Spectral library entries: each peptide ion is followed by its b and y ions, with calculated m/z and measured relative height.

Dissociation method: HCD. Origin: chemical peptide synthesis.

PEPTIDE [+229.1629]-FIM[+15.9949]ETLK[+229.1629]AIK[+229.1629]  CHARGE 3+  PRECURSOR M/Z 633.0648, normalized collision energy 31
peak 376.276 I=70 = y1
peak 377.239 I=64 = b1
peak 459.331 I=43 = y4²⁺
peak 489.360 I=35 = y2
peak 490.323 I=43 = b2
peak 515.873 I=30 = y5²⁺
peak 560.397 I=69 = y3
peak 566.397 I=100 = y6²⁺
peak 630.918 I=31 = y7²⁺
peak 669.399 I=68 = b7²⁺
peak 704.436 I=48 = y8²⁺
peak 704.917 I=53 = b8²⁺
peak 760.978 I=67 = y9²⁺
peak 761.459 I=96 = b9²⁺
peak 766.401 I=30 = b4
peak 867.448 I=17 = b5
peak 917.655 I=17 = y4

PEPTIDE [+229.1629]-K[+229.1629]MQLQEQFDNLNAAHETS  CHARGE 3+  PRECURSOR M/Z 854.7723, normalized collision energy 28
peak 423.767 I=10 = b3²⁺
peak 473.199 I=61 = y4
peak 480.309 I=12 = b4²⁺
peak 544.236 I=18 = y5
peak 544.339 I=35 = b5²⁺
peak 608.860 I=39 = b6²⁺
peak 615.273 I=10 = y6
peak 672.889 I=51 = b7²⁺
peak 729.316 I=10 = y7
peak 746.423 I=29 = b8²⁺
peak 803.937 I=73 = b9²⁺
peak 860.958 I=61 = b10²⁺
peak 917.500 I=53 = b11²⁺
peak 956.443 I=10 = y9
peak 974.522 I=51 = b12²⁺
peak 1010.040 I=80 = b13²⁺
peak 1045.559 I=100 = b14²⁺

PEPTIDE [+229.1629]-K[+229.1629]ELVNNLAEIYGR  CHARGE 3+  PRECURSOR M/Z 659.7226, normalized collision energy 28
peak 175.119 I=16 = y1
peak 232.140 I=6 = y2
peak 294.218 I=12 = b1²⁺
peak 358.739 I=54 = b2²⁺
peak 395.204 I=13 = y3
peak 415.281 I=57 = b3²⁺
peak 464.815 I=64 = b4²⁺
peak 508.288 I=33 = y4
peak 521.837 I=46 = b5²⁺
peak 578.858 I=93 = b6²⁺
peak 587.428 I=3 = b1
peak 635.400 I=100 = b7²⁺
peak 637.330 I=25 = y5
peak 670.919 I=52 = b8²⁺
peak 708.367 I=64 = y6
peak 735.440 I=90 = b9²⁺
peak 791.982 I=22 = b10²⁺
peak 821.452 I=13 = y7
peak 829.555 I=4 = b3
peak 873.514 I=5 = b11²⁺
peak 902.024 I=8 = b12²⁺
peak 928.623 I=4 = b4
peak 935.495 I=12 = y8
peak 1049.537 I=22 = y9
peak 1148.606 I=9 = y10
peak 1261.690 I=6 = y11

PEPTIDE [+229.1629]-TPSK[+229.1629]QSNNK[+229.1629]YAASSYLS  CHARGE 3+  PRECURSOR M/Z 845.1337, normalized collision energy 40
peak 106.050 I=2 = y1
peak 219.134 I=15 = y2
peak 331.218 I=100 = b1
peak 436.784 I=8 = b4²⁺
peak 500.813 I=8 = b5²⁺
peak 515.303 I=5 = b3
peak 544.329 I=5 = b6²⁺
peak 601.351 I=13 = b7²⁺
peak 658.372 I=11 = b8²⁺
peak 837.001 I=12 = b9²⁺
peak 918.533 I=9 = b10²⁺
peak 954.051 I=20 = b11²⁺
peak 989.570 I=14 = b12²⁺
peak 1033.086 I=11 = b13²⁺
peak 1076.602 I=6 = b14²⁺

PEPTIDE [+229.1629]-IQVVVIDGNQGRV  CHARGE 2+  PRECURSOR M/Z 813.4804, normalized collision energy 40
peak 274.187 I=2 = y2
peak 331.209 I=5 = y3
peak 343.254 I=50 = b1
peak 459.267 I=4 = y4
peak 471.313 I=69 = b2
peak 570.381 I=44 = b3
peak 573.310 I=2 = y5
peak 630.332 I=100 = y6
peak 669.450 I=41 = b4
peak 745.359 I=6 = y7
peak 768.518 I=27 = b5
peak 858.443 I=10 = y8
peak 881.602 I=6 = b6
peak 957.511 I=13 = y9
peak 996.629 I=10 = b7
peak 1053.651 I=1 = b8
peak 1056.580 I=11 = y10
peak 1155.648 I=5 = y11
peak 1283.707 I=9 = y12
peak 1352.774 I=2 = b11

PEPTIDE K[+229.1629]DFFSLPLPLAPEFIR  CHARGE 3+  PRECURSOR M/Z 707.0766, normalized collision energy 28
peak 175.119 I=2 = y1
peak 331.187 I=2 = y5²⁺
peak 384.218 I=5 = b4²⁺
peak 427.734 I=20 = b5²⁺
peak 435.271 I=2 = y3
peak 471.774 I=100 = y8²⁺
peak 473.292 I=10 = b2
peak 484.276 I=16 = b6²⁺
peak 528.316 I=3 = y9²⁺
peak 532.803 I=15 = b7²⁺
peak 576.842 I=20 = y10²⁺
peak 589.345 I=5 = b8²⁺
peak 620.361 I=17 = b3
peak 633.384 I=5 = y11²⁺
peak 637.871 I=2 = b9²⁺
peak 661.367 I=27 = y5
peak 694.413 I=2 = b10²⁺
peak 729.932 I=1 = b11²⁺
peak 732.404 I=19 = y6
peak 767.429 I=8 = b4
peak 845.488 I=5 = y7
peak 854.461 I=29 = b5
peak 942.541 I=99 = y8
peak 967.545 I=54 = b6
peak 1055.625 I=6 = y9
peak 1152.678 I=73 = y10
peak 1177.682 I=11 = b8

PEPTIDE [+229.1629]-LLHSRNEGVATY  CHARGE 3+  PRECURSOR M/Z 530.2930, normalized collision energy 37
peak 182.081 I=59 = y1
peak 283.129 I=24 = y2
peak 297.202 I=3 = b3²⁺
peak 343.254 I=16 = b1
peak 418.769 I=5 = b5²⁺
peak 456.338 I=17 = b2
peak 475.790 I=4 = b6²⁺
peak 540.312 I=20 = b7²⁺
peak 568.822 I=100 = b8²⁺
peak 593.397 I=7 = b3
peak 618.357 I=71 = b9²⁺
peak 653.875 I=31 = b10²⁺
peak 680.429 I=4 = b4
peak 704.399 I=3 = b11²⁺
peak 1079.616 I=4 = b7
peak 1136.637 I=5 = b8
peak 1235.706 I=1 = b9

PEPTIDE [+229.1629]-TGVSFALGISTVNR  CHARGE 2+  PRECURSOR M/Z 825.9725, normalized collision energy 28
peak 175.119 I=100 = y1
peak 331.218 I=88 = b1
peak 388.239 I=43 = b2
peak 487.308 I=93 = b3
peak 574.340 I=37 = b4
peak 721.408 I=47 = b5
peak 746.416 I=50 = y7
peak 792.445 I=57 = b6
peak 859.500 I=40 = y8
peak 905.529 I=82 = b7
peak 930.537 I=58 = y9
peak 962.551 I=45 = b8
peak 1075.635 I=41 = b9
peak 1077.605 I=31 = y10
peak 1164.637 I=81 = y11
peak 1263.706 I=30 = y12
peak 1320.727 I=63 = y13